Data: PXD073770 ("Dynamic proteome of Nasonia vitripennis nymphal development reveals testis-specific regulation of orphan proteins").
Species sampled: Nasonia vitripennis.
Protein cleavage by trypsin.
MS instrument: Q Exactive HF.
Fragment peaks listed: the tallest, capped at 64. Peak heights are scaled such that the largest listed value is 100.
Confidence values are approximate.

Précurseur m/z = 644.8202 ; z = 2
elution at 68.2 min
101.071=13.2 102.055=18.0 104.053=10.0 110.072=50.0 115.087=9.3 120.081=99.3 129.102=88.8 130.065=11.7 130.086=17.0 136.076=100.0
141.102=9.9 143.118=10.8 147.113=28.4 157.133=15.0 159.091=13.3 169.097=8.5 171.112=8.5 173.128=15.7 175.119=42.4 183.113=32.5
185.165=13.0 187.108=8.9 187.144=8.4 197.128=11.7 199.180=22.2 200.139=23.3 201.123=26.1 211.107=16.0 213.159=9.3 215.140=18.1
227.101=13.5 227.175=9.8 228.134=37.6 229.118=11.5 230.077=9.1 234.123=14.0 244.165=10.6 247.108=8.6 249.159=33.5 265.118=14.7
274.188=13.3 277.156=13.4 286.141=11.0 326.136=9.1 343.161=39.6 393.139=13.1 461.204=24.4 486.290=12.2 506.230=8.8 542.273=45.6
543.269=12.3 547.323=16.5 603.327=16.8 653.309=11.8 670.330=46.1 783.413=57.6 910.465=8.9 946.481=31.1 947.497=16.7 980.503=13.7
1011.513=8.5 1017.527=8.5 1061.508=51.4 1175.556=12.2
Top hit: LNDYLQGFYR (confidence 99%)
Modifications: none; Formula: C60H85N15O17; Calculated mass: 1287.6248 Da; Intensity explained: 50%; Bond coverage: 7 of 9
Assigned peaks:
136.076,imm(Y)
120.081,imm(F)
783.413,y6
1061.508,y8
670.330,y5
542.273,y4
175.119,y1
343.161,b3
228.134,b2
249.159,int YL-CO
946.481,y7
200.139,a2
211.107,b2-NH3
277.156,int YL
101.071,imm(Q)
393.139,int NDY
1175.556,y9
653.309,y5-NH3
230.077,int ND
326.136,b3-NH3
506.230,b4